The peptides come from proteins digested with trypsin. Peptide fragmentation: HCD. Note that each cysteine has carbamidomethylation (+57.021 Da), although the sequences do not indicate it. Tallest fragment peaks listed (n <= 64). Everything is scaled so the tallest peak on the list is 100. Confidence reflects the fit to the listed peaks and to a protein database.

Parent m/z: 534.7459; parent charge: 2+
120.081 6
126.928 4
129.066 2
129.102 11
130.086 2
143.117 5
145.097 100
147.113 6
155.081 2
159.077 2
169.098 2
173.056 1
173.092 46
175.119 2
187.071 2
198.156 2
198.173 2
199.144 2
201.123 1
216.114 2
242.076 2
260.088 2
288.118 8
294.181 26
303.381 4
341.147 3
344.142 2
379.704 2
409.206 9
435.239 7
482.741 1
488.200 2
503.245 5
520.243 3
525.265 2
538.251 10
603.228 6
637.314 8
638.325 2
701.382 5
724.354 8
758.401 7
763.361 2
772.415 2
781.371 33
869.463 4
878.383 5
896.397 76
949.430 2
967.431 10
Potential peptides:
  TADGSVEDFK, probability 0.99
Modified residues: none; Formula: C45H69N11O19; Precursor mass error: +0.1 ppm; Share of listed intensity explained: 84%; Cleavages seen: 9 of 9; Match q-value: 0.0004; Measured neutral mass: 1067.477 Da; Termini: one end was not made by the enzyme
Assigned peaks:
| m/z | ion |
|---|---|
| 120.081 | imm. F |
| 129.102 | y1-H2O |
| 130.086 | y1-NH3 |
| 145.097 | a2 |
| 147.113 | y1 |
| 155.081 | b2-H2O |
| 159.077 | AD-CO internal |
| 173.056 | DG internal |
| 173.092 | b2 |
| 187.071 | AD internal |
| 242.076 | DGS-H2O internal |
| 260.088 | DGS internal |
| 288.118 | b3 |
| 294.181 | y2 |
| 344.142 | VED internal |
| 409.206 | y3 |
| 520.243 | y4-H2O |
| 538.251 | y4 |
| 637.314 | y5 |
| 724.354 | y6 |
| 763.361 | y7-H2O |
| 781.371 | y7 |
| 878.383 | y8-H2O |
| 896.397 | y8 |
| 949.430 | y9-H2O |
| 967.431 | y9 |